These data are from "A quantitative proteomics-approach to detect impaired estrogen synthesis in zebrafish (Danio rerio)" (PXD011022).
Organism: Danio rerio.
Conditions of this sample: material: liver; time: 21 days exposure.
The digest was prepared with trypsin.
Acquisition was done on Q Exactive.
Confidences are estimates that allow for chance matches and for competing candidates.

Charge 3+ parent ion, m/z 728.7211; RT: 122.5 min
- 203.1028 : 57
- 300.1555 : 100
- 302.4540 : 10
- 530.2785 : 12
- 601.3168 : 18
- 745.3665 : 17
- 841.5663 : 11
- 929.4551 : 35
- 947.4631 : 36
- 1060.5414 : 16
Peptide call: (tmt)-EGNASGTTLLDALDAILPPS
Probability: 0.90
Chemical formula: C92[13C]4H159N22[15N]O34 | Calculated mass: 2183.1524 Da | Organism: Danio rerio | Termini: one end was not made by the enzyme
Assigned peaks: y3 300.1555, y2 203.1028, b8 947.4631, b8-H2O 929.4551, b4 601.3168, b6 745.3665, b9 1060.5414, b3 530.2785